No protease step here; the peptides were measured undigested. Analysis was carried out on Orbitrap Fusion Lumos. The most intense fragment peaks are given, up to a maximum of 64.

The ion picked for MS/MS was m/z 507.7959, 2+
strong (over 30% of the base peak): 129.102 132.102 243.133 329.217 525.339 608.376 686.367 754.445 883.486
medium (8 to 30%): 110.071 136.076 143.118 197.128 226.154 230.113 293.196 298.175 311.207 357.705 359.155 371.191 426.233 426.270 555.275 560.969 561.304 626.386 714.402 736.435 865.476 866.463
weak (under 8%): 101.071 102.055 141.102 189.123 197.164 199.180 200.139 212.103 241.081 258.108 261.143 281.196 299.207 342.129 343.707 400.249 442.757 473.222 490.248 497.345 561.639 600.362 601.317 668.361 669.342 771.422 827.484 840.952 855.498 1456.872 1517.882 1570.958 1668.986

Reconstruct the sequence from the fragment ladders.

A neutral mass of 1013.577 Da follows from the precursor at m/z 507.7959 with charge 2+.

The y series goes from the C-terminus, and its starting value is water plus a proton (19.018):
y1 132.102: +113.084 = L/I
y2 261.143: +129.041 = E
y4 490.248: +229.105 = a gap that could be Q + T
y6 686.367: +196.119 = a gap that could be P + V
Between the last y ion and the whole peptide (MH+): 328.22 = a gap of unknown composition

b fragments, read from the N-terminus, starting with one proton (1.007):
b ion 329.217: +328.210 = a gap of unknown composition
b ion 426.270: +97.053 = P
b ion 525.339: +99.069 = V
b ion 626.386: +101.047 = T
b ion 754.445: +128.059 = Q
b ion 883.486: +129.041 = E
Delta mass, final b ion to full peptide (MH+ minus water): 113.09 = L/I

Sequence with mass gaps: [gap 328.210]PVTQEL. L = Leu or Ile.

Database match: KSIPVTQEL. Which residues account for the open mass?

Gap 328.210 -> KSI (328.211)
Whole peptide: calculated 1013.576 Da, measured 1013.577.

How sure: 0.99
Fragment annotation: 101.07 -> Imm-Q | 102.06 -> Imm-E | 132.10 -> y1 | 197.13 -> int(PV) | 212.10 -> int(TQ-H2O) | 230.11 -> int(TQ) | 243.13 -> y2-H2O | 258.11 -> int(QE) | 261.14 -> y2 | 298.18 -> int(SIP) | 311.21 -> b3-H2O | 329.22 -> b3 | 359.16 -> int(TQE) | 371.19 -> y3-H2O | 426.23 -> int(PVTQ) | 426.27 -> b4 | 473.22 -> y4-NH3 | 490.25 -> y4 | 497.35 -> a5 | 525.34 -> b5 | 555.28 -> int(PVTQE) | 608.38 -> b6-H2O | 626.39 -> b6 | 668.36 -> y6-H2O | 669.34 -> y6-NH3 | 686.37 -> y6 | 736.44 -> b7-H2O | 754.45 -> b7 | 865.48 -> b8-H2O | 866.46 -> b8-NH3 | 883.49 -> b8